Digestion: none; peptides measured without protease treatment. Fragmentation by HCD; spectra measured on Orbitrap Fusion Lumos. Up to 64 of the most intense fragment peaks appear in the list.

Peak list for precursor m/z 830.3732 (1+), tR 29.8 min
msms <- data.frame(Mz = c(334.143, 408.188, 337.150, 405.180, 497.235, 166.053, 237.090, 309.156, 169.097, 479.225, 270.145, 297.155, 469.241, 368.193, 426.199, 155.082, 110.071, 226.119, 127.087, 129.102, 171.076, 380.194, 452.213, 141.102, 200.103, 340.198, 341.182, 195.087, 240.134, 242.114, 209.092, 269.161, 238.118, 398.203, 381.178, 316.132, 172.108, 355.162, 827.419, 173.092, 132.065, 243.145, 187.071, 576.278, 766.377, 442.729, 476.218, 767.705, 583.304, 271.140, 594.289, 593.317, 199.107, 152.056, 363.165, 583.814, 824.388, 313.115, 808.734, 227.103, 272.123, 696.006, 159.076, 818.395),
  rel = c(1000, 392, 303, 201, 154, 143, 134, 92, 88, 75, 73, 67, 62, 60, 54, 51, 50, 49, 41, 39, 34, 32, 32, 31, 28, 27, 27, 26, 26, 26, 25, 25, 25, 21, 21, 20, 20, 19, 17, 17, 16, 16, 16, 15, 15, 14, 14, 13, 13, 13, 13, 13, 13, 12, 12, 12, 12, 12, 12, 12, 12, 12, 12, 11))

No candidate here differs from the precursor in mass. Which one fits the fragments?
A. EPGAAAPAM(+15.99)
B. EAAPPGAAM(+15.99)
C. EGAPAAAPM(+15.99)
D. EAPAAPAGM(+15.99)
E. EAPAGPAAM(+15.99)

The peptide is EPGAAAPAM(+15.99) (A). b and y ions that find a matching peak: 10 for A, 4 for B, 8 for C, 1 for D and 5 for E.

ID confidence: firm, 99%
Ion assignments:
- 166.053: y_1
- 237.090: y_2
- 334.143: y_3
- 405.180: y_4
- 476.218: y_5
- 227.103: b_2
- 355.162: b_4
- 426.199: b_5
- 497.235: b_6
- 594.289: b_7
- 173.092: y_2-CH4SO
- 270.145: y_3-CH4SO
- 316.132: y_3-H2O
- 341.182: y_4-CH4SO
- 337.150: b_4-H2O
- 408.188: b_5-H2O
- 479.225: b_6-H2O
- 576.278: b_7-H2O
- 199.107: a_2
- 398.203: a_5
- 469.241: a_6
- 766.377: prec-CH4SO
- 127.087: internal PG-CO
- 141.102: internal AP-CO
- 155.082: internal PG
- 169.097: internal AP
- 200.103: internal GAA
- 226.119: internal PGA
- 240.134: internal AAP
- 271.140: internal GAAA
- 297.155: internal PGAA
- 368.193: internal PGAAA